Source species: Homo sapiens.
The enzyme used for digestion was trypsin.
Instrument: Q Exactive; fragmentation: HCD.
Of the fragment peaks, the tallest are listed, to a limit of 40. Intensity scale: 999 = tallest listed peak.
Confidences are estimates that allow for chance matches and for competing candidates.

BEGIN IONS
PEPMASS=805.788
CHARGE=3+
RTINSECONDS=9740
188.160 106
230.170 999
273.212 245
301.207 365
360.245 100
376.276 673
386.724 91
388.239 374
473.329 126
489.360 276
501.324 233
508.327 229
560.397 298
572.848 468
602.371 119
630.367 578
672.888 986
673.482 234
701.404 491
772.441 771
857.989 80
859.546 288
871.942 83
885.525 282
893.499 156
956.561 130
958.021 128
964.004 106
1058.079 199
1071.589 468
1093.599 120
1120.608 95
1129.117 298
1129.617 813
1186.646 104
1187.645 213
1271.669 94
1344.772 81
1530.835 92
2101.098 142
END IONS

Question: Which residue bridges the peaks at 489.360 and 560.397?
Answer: Here the gap is 71.037, a match for alanine (A) with its residue mass of 71.037.

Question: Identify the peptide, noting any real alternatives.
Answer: (+229.16)-ASLEAAIADAEQ(+0.98)RGELAIK(+229.16)
Est. probability: 99%

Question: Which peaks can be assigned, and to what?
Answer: 230.17 is intact tag, 273.21 is a1, 301.21 is b1, 360.25 is a2, 376.28 is y1, 388.24 is b2, 473.33 is a3, 489.36 is y2, 501.32 is b3, 508.33 is y7²⁺, 560.40 is y3, 572.85 is y8²⁺, 602.37 is a4, 630.37 is b4, 672.89 is y10²⁺, 673.48 is y4, 701.40 is b5, 772.44 is b6, 857.99 is y14²⁺, 859.55 is y6, 871.94 is b15²⁺, 885.53 is b7, 893.50 is y15²⁺, 956.56 is b8, 958.02 is y16²⁺, 964.00 is b17²⁺, 1058.08 is y18²⁺, 1071.59 is b9, 1271.67 is b11, 1344.77 is y10, 1530.84 is y12

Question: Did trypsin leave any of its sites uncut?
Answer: 1, after R13.

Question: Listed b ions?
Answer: b1, b2, b3, b4, b5, b6, b7, b8, b9, b11, b15 and b17.

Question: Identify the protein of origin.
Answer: Keratin, type II cytoskeletal 8 (KRT8, P05787), residues 329 to 347.